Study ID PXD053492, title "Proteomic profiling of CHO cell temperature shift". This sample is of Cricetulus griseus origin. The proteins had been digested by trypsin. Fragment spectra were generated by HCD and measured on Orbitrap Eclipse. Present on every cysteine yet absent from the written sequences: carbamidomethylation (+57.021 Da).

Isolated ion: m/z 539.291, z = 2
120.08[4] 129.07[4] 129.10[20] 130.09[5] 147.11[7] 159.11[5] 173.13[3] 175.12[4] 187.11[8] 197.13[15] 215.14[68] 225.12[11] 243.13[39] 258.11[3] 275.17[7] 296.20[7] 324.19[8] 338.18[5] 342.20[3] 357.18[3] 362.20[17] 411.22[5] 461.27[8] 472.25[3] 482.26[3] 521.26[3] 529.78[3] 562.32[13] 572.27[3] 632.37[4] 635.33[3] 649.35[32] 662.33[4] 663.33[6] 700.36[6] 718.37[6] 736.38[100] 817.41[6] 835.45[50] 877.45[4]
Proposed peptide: ELVSSTVSGAK, probability 0.99
Calculated mass: 1076.5714 Da
Neutral mass: 1076.567 Da
Residues the ladder does not order: E1-L2, G9-A10
Ion assignments:
120.08[4] [?] 129.07[4] [int GA] 129.10[20] [y1-18] 130.09[5] [y1-17] 147.11[7] [y1] 159.11[5] [int VS-28] 173.13[3] [?] 175.12[4] [?] 187.11[8] [int VS] 197.13[15] [?] 215.14[68] [a2] 225.12[11] [b2-18] 243.13[39] [b2] 258.11[3] [?] 275.17[7] [y3] 296.20[7] [?] 324.19[8] [b3-18] 338.18[5] [?] 342.20[3] [b3] 357.18[3] [?] 362.20[17] [y4] 411.22[5] [b4-18] 461.27[8] [y5] 472.25[3] [?] 482.26[3] [?] 521.26[3] [?] 529.78[3] [?] 562.32[13] [y6] 572.27[3] [?] 632.37[4] [?] 635.33[3] [?] 649.35[32] [y7] 662.33[4] [?] 663.33[6] [?] 700.36[6] [?] 718.37[6] [y8-18] 736.38[100] [y8] 817.41[6] [?] 835.45[50] [y9] 877.45[4] [?]